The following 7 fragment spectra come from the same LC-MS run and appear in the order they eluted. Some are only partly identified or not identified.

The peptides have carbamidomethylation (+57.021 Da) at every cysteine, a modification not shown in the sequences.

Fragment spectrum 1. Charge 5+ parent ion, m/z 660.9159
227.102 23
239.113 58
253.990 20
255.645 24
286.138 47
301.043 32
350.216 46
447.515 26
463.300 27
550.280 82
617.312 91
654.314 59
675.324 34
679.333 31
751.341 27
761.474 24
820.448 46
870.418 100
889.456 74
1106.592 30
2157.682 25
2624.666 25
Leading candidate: IHVIGASNEQN(deam)GM(ox)FSVEKHEWPIEPFMR via the M+1 peak (0.45); IHVIGASN(deam)EQNGM(ox)FSVEKHEWPIEPFMR via the M+1 peak (0.10); other (0.45)
Neutral mass: 3299.543 Da (M+1 peak)
Peak annotations (top candidate): 550.280: y4, 889.456: y7, 350.216: b3, 463.300: b4

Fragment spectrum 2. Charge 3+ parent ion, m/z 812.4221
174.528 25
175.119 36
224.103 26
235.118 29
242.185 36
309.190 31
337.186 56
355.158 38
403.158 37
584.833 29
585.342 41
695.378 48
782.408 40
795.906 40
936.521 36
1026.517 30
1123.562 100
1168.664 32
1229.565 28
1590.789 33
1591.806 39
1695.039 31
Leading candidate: IKTWDVTPEQLPHALQELCR via the M+1 peak (0.90)
Share of listed intensity explained: 42%
Cleavages seen: 5 of 19
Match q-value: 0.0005
Neutral mass: 2434.244 Da (M+1 peak)
Peak annotations: 175.119: y1, 1026.517: y8, 1123.562: y9, 1590.789: y13, 795.906: y13²⁺, 242.185: b2, 355.158: internal PEQ, 403.158: internal TWD

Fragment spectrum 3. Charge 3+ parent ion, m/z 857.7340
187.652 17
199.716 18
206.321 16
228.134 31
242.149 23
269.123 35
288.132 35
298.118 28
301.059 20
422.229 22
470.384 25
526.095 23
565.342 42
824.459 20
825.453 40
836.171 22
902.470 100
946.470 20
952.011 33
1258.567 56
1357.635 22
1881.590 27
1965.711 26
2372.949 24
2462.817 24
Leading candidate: EWAQN(deam)GWLNIVGGCCGTTPAHIK via the M+1 peak (0.45); EWAQNGWLN(deam)IVGGCCGTTPAHIK via the M+1 peak (0.10); other (0.45)
Neutral mass: 2570.180 Da (M+1 peak)
Peak annotations (top candidate): 565.342: y5, 824.459: y8, 1258.567: y12, 1357.635: y13, 298.118: b2-H2O, 288.132: a2

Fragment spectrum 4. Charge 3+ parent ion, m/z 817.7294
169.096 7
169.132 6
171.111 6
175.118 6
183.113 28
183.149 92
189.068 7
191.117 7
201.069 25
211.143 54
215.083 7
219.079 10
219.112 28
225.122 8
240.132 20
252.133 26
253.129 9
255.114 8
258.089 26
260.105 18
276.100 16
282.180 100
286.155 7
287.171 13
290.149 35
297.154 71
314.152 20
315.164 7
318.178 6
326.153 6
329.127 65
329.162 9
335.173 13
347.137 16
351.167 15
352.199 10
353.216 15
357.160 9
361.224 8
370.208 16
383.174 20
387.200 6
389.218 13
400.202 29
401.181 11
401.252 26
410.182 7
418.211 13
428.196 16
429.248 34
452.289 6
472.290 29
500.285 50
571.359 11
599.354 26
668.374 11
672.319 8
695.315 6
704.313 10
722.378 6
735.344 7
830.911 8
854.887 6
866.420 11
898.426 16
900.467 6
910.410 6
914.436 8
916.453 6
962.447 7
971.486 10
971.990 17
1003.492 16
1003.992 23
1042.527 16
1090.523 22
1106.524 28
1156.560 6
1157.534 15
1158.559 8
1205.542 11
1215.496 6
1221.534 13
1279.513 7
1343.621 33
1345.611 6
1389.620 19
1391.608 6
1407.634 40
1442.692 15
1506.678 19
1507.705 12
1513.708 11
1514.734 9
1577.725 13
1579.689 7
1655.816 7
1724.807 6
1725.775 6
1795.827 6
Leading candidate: AGMSVPIAFAVWDGANIERN(deam)GM(ox)K (0.90); AGMSVPIAFAVWDGAN(deam)IERNGM(ox)K (0.05)
Same sequence; the site is what is uncertain.
Precursor mass error: -2.4 ppm
Share of listed intensity explained: 28%
Cleavages seen: 11 of 22
Neutral mass: 2450.166 Da
Peak annotations (top candidate): 351.167: y3, 1106.524: y10, 1221.534: y11, 1407.634: y12, 704.313: y12²⁺, 1506.678: y13, 1577.725: y14, 1724.807: y15, 1795.827: y16, 898.426: y16²⁺, 1003.492: y18²⁺, 260.105: b3, 347.137: b4, 287.171: y3-CH4SO, 1042.527: y10-CH4SO, 1343.621: y12-CH4SO, 1389.620: y12-H2O, 672.319: y12-CH4SO²⁺, 695.315: y12-H2O²⁺, 1442.692: y13-CH4SO, 866.420: y16-CH4SO²⁺, 971.486: y18-CH4SO²⁺, 329.127: b4-H2O, 428.196: b5-H2O, 971.990: y18-CH4SO²⁺ M+1, 1003.992: y18²⁺ M+1

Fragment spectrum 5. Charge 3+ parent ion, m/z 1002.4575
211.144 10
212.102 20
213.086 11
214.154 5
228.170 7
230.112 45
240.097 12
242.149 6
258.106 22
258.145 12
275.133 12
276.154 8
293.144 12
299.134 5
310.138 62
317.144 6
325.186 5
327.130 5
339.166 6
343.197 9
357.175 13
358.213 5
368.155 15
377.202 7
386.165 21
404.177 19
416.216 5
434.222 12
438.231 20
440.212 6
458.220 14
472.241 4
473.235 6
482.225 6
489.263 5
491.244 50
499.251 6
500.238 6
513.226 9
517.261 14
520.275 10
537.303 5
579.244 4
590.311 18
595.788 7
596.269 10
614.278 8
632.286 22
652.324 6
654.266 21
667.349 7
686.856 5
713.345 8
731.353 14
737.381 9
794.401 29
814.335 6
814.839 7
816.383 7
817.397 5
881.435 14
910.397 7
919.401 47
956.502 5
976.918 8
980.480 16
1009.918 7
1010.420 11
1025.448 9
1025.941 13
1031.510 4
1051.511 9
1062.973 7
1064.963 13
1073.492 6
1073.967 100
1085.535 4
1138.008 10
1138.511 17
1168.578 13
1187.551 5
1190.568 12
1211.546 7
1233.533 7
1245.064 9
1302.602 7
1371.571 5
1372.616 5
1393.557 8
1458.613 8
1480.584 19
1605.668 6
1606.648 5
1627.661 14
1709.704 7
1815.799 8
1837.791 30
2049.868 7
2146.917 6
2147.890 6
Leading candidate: SSTQLDVKPPDPLFSCCAWGFVGGTEK + a sodium ion in place of a proton (+21.982 Da) (site open) (0.90)
Neutral mass: 3004.351 Da
Peak annotations: 276.154: y2, 377.202: y3, 434.222: y4, 491.244: y5, 590.311: y6, 737.381: y7, 794.401: y8, 980.480: y9, 1051.511: y10, 1211.546: y11, 1371.571: y12, 1458.613: y13, 1605.668: y14, 1815.799: y16, 976.918: y17²⁺, 2049.868: y18, 1025.448: y18²⁺, 2146.917: y19, 1073.967: y19²⁺, 1138.008: y20²⁺, 1187.551: y21²⁺, 1245.064: y22²⁺, 404.177: b4, 517.261: b5, 632.286: b6, 731.353: b7, 956.502: b9, 1190.568: b11, 595.788: b11²⁺, 258.145: y2-H2O, 416.216: y4-H2O, 473.235: y5-H2O, 482.225: y9-NH3²⁺, 1064.963: y19-H2O²⁺, 258.106: b3-H2O, 386.165: b4-H2O, 499.251: b5-H2O, 500.238: b5-NH3, 614.278: b6-H2O, 713.345: b7-H2O, 489.263: a5, 211.144: internal PL, 212.102: internal TQ-H2O, 214.154: internal QL-CO, 228.170: internal VK, 230.112: internal TQ, 242.149: internal QL, 299.134: internal STQ-H2O, 317.144: internal STQ, 325.186: internal TQL-H2O, 343.197: internal TQL, 357.175: internal QLD, 358.213: internal PLF, 458.220: internal TQLD, 1025.941: y18²⁺ M+1, 1138.511: y20²⁺ M+1

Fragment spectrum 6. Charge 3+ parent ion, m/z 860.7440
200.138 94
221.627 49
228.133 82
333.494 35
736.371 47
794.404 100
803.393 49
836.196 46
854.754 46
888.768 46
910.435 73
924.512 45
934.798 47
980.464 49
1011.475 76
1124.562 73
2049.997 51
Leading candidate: no confident match
Neutral mass: 2579.210 Da

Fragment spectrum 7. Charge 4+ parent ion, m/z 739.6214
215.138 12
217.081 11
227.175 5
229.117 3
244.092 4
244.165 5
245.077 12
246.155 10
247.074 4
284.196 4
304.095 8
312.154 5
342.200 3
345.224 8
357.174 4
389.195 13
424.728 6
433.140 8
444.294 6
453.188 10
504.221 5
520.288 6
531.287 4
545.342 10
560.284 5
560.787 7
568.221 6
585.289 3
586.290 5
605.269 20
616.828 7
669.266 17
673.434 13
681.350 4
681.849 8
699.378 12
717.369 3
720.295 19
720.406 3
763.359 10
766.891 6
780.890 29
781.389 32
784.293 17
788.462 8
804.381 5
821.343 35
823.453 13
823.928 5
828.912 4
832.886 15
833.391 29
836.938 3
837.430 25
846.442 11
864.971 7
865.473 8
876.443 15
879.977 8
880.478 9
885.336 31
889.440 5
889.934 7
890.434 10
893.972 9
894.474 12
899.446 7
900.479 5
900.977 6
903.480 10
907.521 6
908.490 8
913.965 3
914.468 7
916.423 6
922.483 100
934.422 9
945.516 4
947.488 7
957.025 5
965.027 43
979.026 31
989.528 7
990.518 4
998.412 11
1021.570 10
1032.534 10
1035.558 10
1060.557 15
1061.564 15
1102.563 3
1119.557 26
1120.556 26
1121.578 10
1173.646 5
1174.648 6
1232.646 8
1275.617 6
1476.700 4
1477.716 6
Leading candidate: DRGIGSLFVTNDREIIGILTDTDMM(ox)R via the M+1 peak (0.50); DRGIGSLFVTNDREIIGILTDTDM(ox)MR via the M+1 peak (0.50)
Same sequence; the site is what is uncertain.
Neutral mass: 2954.456 Da (M+1 peak)
Peak annotations (top candidate): 453.188: y3, 568.221: y4, 669.266: y5, 784.293: y6, 885.336: y7, 998.412: y8, 586.290: b6, 699.378: b7, 846.442: b8, 945.516: b9, 1275.617: b12, 780.890: b14²⁺, 837.430: b15²⁺, 893.972: b16²⁺, 922.483: b17²⁺, 979.026: b18²⁺, 1035.558: b19²⁺, 389.195: y3-CH4SO, 504.221: y4-CH4SO, 605.269: y5-CH4SO, 720.295: y6-CH4SO, 821.343: y7-CH4SO, 934.422: y8-CH4SO, 1119.557: y19-H2O²⁺, 828.912: b15-NH3²⁺, 913.965: b17-NH3²⁺, 284.196: internal IIG, 781.389: b14²⁺ M+1, 894.474: b16²⁺ M+1, 914.468: b17-NH3²⁺ M+1

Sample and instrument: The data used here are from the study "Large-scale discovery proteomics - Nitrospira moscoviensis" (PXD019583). The biological material was derived from Nitrospira moscoviensis. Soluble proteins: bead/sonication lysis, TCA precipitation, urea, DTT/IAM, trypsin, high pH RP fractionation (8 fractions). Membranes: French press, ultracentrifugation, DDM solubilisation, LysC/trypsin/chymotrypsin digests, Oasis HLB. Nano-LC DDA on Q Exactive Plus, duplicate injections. The sample: run type: fraction series; strain: M-1; genome: NZ_CP011801.1; material: cells; medium: NOB mineral salts medium with nitrite; setting: membrane bioreactor, steady state; extract: soluble protein fraction, high pH reversed-phase fractionated; fraction: high pH fraction 7. Proteolytic enzyme: trypsin.